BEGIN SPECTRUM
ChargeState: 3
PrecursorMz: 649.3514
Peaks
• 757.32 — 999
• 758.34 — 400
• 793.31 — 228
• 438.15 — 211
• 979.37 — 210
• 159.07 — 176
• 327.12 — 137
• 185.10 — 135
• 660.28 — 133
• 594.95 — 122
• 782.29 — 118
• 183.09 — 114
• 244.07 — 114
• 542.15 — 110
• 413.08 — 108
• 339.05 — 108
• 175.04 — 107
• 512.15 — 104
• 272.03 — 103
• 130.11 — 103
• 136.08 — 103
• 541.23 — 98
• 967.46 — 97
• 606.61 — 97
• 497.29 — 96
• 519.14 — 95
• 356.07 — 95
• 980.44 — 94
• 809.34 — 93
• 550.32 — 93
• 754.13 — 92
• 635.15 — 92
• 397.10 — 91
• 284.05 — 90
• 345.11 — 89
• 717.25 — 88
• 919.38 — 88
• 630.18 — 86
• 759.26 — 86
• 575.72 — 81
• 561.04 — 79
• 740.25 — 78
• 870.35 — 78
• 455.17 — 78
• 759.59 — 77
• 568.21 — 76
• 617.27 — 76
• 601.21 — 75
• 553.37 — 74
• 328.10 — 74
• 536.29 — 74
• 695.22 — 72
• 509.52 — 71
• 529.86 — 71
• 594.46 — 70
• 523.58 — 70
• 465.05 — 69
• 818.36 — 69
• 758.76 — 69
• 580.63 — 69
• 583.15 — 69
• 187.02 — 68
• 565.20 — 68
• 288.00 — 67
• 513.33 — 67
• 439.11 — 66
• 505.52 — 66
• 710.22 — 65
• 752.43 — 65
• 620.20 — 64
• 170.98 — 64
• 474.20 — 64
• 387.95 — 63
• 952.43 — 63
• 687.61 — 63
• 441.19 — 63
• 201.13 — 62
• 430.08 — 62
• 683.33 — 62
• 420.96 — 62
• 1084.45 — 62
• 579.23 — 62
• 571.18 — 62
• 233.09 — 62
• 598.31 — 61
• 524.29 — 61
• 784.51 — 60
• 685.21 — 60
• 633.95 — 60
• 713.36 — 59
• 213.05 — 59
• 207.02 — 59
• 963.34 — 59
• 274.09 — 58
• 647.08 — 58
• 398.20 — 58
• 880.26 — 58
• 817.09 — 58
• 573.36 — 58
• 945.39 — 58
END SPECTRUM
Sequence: VPLQPEEWPLPSVEVAR
Match probability: 99%
Chemical formula: C90H140N22O26; Theoretical neutral mass: 1945.0309 Da; Mass error: +0.7 ppm; Explained intensity: 33%; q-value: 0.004; Protein match: Radical SAM (Tery_4389, Q10WJ6); Protein positions: 188-204; Order taken from the database: V1-Q4, P5-E7, V15-A16
Labelled peaks:
y1 175.04
y3 345.11
y4 474.20
y5 573.36
y6 660.28
y7 757.32
y8 870.35
y9 967.46
b4 438.15
b7 793.31
b8 979.37
y3-H2O 327.12
imm(W) 159.07
b4 iso1 439.11
y7 iso1 758.34
b8 iso1 980.44

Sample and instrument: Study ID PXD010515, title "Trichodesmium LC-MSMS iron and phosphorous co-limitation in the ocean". Organism: Trichodesmium erythraeum IMS101. Sample details: strain: IMS101. Proteolytic enzyme: trypsin. The experiment used Orbitrap Fusion as its mass spectrometer. Expect fragment mass errors of up to 0.5 m/z.